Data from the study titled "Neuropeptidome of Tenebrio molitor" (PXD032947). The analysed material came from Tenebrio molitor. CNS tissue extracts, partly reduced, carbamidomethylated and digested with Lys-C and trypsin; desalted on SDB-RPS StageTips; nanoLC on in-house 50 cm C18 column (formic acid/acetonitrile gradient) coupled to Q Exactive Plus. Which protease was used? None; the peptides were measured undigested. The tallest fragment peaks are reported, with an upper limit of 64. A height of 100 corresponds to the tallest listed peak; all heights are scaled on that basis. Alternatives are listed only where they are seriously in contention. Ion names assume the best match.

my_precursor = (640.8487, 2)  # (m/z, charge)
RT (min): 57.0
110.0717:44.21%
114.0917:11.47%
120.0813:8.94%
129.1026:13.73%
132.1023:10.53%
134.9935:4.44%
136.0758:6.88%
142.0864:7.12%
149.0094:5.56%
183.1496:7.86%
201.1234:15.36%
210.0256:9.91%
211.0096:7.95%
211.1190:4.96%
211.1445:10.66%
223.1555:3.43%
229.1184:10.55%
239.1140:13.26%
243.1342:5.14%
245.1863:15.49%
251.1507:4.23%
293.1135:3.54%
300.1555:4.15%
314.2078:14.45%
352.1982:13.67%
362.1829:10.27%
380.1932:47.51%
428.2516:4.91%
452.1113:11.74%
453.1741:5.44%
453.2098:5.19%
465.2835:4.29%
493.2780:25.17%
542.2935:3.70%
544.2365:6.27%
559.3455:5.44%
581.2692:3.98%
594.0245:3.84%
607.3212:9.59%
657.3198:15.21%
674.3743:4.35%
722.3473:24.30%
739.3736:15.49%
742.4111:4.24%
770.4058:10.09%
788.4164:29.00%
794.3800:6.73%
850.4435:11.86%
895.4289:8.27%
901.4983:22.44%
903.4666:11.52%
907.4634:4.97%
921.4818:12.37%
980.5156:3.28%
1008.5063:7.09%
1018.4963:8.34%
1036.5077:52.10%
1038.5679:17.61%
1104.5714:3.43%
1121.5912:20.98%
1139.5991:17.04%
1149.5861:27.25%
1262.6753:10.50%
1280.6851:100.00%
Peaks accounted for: immonium H 110.0717 | a1+ 114.0917 | y1+ 132.1023 | b1+ 142.0864 | internal-DL-CO 201.1234 | internal-TH-CO 211.1190 | internal-HI-CO 223.1555 | internal-DL 229.1184 | internal-TH 239.1140 | b2+ 243.1342 | y2+ 245.1863 | internal-HI 251.1507 | internal-ADL 300.1555 | a3+ 352.1982 | b3-H2O+ 362.1829 | b3+ 380.1932 | internal-KADL 428.2516 | a4+ 465.2835 | b4+ 493.2780 | y5+ 559.3455 | b5+ 607.3212 | y6+ 674.3743 | b6+ 722.3473 | y7-H2O+ 770.4058 | y7+ 788.4164 | b7+ 850.4435 | y8+ 901.4983 | b8-H2O+ 903.4666 | b8+ 921.4818 | a9+ 1008.5063 | b9-H2O+ 1018.4963 | b9+ 1036.5077 | y9+ 1038.5679 | y10-H2O+ 1121.5912 | y10+ 1139.5991 | b10+ 1149.5861 | prec+ 1280.6851
Ranked matches: {"[Acetyl]-VTHINDKADLL": "almost certain, 99%"}
Modifications: acetylation on the N-terminus
Precursor mass error: +4.4 ppm
Explained intensity: 76%
Backbone bonds with an ion: 10 of 10
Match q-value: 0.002
From protein: Thioredoxin (A0A678NWD1)
Position in protein: 2-12
Species: Tenebrio molitor
Observed mass: 1279.683 Da